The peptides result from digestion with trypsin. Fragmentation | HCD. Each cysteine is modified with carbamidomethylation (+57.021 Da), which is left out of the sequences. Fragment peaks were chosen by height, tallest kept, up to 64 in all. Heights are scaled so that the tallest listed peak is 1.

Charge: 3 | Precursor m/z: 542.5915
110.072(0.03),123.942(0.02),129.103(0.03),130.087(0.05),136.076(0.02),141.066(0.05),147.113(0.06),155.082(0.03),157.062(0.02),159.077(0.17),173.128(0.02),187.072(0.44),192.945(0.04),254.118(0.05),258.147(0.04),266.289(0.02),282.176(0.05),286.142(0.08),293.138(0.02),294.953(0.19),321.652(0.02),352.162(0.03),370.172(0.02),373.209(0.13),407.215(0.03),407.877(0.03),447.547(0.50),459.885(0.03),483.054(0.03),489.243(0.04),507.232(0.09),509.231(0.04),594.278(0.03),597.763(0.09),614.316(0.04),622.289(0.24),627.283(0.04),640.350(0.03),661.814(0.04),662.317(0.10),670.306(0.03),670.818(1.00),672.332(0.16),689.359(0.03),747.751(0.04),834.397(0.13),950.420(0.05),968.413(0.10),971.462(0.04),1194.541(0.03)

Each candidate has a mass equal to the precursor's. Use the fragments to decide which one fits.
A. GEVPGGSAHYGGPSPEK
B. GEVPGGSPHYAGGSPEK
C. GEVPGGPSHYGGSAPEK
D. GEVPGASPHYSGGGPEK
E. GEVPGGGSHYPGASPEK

Answer: A, GEVPGGSAHYGGPSPEK. Looking at matched b and y ions, we get 10 for A, 7 for B, 8 for C, 7 for D and 7 for E.

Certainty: 0.99
Peak annotations: imm H 110.072, y1-H2O 129.103, y1-NH3 130.087, imm Y 136.076, y1 147.113, internal PG 155.082, a2 159.077, b2 187.072, a3 258.147, b3 286.142, internal PGGSA 370.172, y3 373.209, y14+++ 447.547, internal PGGSAH 507.232, y6 614.316, y13++ 622.289, b14++ 627.283, y14-H2O++ 661.814, y14++ 670.818, y8 834.397, y9 971.462